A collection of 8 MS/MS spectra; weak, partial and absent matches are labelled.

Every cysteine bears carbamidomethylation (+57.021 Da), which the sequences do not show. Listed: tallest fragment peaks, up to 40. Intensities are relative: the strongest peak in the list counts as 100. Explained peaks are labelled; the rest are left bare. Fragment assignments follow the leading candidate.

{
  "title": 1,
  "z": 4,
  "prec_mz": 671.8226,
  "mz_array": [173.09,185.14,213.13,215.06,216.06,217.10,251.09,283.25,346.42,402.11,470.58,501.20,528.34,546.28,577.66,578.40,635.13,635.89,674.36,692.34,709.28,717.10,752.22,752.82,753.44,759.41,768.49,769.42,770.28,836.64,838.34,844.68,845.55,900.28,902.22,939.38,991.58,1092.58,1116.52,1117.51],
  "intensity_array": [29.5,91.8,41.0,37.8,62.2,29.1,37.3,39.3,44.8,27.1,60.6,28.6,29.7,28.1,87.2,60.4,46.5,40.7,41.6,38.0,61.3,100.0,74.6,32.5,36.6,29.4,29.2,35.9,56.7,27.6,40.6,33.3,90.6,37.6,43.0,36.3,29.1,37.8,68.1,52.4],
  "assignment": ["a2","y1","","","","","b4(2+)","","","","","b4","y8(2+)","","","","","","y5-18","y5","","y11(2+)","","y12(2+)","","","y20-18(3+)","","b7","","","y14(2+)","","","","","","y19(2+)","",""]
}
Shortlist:
1. VTYHPDGPEGQAYDVDFTPPFR[+10.0083]R[+10.0083] 0.99
Monoisotopic mass: 2683.2570 Da
Error: +1.6 ppm
Order not fixed by the main ion series: V1-H4, P5-G7, P8-E9, G10-Q11, Y13-V15, D16-T18, P19-R22

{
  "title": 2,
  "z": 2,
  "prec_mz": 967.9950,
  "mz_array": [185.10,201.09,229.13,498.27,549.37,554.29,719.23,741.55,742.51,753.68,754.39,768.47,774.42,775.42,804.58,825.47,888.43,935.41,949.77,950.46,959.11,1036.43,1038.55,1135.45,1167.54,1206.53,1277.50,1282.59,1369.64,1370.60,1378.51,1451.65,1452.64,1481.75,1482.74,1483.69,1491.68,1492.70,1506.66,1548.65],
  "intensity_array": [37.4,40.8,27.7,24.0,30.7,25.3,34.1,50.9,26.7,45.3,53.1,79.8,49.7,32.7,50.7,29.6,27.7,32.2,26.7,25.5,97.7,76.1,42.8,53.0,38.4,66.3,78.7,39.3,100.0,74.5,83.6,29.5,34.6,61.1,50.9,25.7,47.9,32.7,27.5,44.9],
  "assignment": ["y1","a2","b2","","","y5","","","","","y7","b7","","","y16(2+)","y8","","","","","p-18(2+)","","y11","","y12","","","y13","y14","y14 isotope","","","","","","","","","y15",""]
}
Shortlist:
1. EVVTHSDEGGVASLGLAQR[+10.0083] 0.99
Monoisotopic mass: 1933.9733 Da
Error: +1.1 ppm
Order not fixed by the main ion series: E1-V2, G9-V11, S13-L14, G15-Q18

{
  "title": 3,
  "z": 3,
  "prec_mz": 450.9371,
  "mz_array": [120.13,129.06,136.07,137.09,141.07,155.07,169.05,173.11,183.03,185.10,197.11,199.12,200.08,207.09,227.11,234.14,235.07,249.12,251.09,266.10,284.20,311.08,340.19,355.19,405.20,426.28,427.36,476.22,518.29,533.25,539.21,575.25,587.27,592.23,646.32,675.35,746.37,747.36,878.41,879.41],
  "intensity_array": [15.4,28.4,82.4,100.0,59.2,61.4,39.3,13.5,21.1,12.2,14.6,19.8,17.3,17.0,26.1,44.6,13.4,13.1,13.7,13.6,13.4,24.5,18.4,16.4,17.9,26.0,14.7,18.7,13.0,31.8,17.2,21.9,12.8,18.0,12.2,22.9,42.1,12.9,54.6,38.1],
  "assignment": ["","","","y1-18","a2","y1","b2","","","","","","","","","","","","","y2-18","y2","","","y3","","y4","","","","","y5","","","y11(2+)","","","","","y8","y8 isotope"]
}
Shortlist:
1. APAPK[+8.0142]PELIAAEK[+8.0142] 0.99
Monoisotopic mass: 1349.7889 Da
Error: +0.4 ppm
Order not fixed by the main ion series: A1-P2, A3-K5, P6-L8

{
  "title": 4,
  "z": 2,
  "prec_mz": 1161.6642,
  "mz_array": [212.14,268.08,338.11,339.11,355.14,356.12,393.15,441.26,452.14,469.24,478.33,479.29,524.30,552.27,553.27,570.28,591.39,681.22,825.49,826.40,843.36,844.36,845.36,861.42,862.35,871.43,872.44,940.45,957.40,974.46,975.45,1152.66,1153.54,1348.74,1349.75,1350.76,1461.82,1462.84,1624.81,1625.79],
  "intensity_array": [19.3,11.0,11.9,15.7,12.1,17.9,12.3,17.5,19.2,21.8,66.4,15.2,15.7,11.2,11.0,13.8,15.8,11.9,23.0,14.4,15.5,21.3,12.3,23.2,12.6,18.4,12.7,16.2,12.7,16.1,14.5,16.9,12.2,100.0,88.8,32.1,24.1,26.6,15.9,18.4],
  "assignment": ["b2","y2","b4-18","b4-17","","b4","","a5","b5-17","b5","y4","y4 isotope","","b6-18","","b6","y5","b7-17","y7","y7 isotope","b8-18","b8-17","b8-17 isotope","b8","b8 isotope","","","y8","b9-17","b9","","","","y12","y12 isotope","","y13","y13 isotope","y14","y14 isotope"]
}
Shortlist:
1. NPSGLTQYIPVLVDSFLPLLK[+8.0142] 0.99
Monoisotopic mass: 2321.3126 Da
Error: +0.5 ppm
Order not fixed by the main ion series: N1-P2, S3-G4, P10-V13, S15-F16, P18-L19, L20-K21

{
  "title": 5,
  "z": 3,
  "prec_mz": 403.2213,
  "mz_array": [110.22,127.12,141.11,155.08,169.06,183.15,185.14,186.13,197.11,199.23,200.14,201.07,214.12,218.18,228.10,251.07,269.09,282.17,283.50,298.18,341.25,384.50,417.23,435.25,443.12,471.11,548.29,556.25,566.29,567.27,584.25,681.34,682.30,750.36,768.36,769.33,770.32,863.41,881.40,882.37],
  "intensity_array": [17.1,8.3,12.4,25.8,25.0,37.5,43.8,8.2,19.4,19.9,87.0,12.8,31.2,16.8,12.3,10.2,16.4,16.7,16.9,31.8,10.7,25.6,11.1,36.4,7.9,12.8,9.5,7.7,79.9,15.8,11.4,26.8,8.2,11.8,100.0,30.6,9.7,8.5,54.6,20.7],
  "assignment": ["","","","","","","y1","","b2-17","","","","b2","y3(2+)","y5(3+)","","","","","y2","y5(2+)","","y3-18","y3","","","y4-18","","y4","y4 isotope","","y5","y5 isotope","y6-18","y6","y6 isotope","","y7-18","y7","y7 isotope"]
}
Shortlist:
1. VNILSDMHLR[+10.0083] 0.99
Monoisotopic mass: 1206.6418 Da
Error: +0.2 ppm
Order not fixed by the main ion series: V1-N2

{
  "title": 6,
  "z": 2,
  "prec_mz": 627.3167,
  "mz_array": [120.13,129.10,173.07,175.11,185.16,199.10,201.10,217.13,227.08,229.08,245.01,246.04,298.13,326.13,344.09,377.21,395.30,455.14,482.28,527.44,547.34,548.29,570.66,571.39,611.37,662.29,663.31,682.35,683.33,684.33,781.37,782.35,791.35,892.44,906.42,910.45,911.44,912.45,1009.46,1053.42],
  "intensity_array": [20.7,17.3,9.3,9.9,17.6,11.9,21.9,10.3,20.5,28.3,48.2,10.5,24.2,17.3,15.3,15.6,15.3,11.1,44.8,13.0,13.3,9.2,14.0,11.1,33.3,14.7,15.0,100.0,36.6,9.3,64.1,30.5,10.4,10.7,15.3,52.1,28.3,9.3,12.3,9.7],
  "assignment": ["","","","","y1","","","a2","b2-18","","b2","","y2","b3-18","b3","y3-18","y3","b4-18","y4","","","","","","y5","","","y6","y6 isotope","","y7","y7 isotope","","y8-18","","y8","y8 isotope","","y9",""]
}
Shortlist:
1. EDVEVAESPLR[+10.0083] 0.99
Monoisotopic mass: 1252.6175 Da
Error: +1.1 ppm
Order not fixed by the main ion series: E1-D2

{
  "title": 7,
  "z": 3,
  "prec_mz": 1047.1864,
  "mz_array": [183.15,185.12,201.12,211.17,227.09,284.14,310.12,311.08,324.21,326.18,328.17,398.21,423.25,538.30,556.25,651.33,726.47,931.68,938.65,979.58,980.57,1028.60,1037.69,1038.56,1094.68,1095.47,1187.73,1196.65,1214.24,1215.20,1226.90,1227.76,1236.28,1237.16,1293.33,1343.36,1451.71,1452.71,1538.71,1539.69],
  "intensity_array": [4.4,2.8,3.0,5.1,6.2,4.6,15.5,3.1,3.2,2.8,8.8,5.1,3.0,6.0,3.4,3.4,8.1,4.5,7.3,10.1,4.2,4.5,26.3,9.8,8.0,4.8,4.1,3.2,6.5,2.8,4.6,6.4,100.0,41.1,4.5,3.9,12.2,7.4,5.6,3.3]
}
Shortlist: unknown

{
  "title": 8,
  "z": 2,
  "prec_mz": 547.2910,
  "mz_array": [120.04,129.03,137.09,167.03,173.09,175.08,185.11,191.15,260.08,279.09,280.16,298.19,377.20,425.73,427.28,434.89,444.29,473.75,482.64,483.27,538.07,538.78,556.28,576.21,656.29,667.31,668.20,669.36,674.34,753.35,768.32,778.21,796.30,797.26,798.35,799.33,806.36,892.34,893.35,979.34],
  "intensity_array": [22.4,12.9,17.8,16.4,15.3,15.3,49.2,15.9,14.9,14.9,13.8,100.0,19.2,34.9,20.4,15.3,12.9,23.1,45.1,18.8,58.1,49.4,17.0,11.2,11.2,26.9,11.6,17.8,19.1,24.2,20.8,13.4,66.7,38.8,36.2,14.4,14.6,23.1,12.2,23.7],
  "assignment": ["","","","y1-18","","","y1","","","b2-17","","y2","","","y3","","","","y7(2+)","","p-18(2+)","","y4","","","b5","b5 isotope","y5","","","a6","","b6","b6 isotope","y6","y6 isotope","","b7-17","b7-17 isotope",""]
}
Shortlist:
1. ER[+10.0083]ELEEIR[+10.0083] 0.98
Monoisotopic mass: 1092.5678 Da
Error: -0.3 ppm
Order not fixed by the main ion series: none

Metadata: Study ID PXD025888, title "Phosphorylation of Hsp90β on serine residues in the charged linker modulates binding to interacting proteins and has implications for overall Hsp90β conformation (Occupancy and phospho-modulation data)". This sample is of Homo sapiens origin. The instrument in this experiment was Orbitrap Fusion. Fragment m/z values are accurate only to about 0.5.